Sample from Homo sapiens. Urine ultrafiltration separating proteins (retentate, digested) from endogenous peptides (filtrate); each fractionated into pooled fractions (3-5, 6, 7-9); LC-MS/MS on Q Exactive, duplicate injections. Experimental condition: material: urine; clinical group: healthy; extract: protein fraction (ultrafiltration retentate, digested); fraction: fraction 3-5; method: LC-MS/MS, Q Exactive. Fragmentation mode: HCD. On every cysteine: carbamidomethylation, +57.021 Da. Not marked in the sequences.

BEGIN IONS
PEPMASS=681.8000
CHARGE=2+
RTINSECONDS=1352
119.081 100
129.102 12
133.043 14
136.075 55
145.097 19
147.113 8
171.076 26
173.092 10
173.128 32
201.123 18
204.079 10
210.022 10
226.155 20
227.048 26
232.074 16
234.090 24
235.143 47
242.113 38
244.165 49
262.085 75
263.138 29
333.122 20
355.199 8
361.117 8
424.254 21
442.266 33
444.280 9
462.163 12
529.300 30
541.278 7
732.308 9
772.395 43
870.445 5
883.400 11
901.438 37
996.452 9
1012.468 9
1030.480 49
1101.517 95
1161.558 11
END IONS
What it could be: {"TCAEEGWSPTPK": "90%"}
Modifications: only the fixed ones | Molecular formula: C58H87N15O21S | Monoisotopic mass: 1361.5922 Da | Mass error: -4.9 ppm | Share of listed intensity explained: 55% | Backbone bonds with an ion: 8 of 11
What each peak is: 1101.517 is y10, 262.085 is b2, 1030.480 is y9, 244.165 is y2, 772.395 is y7, 901.438 is y8, 442.266 is y4, 529.300 is y5, 234.090 is a2, 424.254 is y4-H2O, 226.155 is y2-H2O, 333.122 is b3, 232.074 is CA internal, 133.043 is C(cam) immonium, 462.163 is b4, 129.102 is y1-H2O, 204.079 is CA-CO internal, 1012.468 is y9-H2O, 147.113 is y1, 361.117 is CAE internal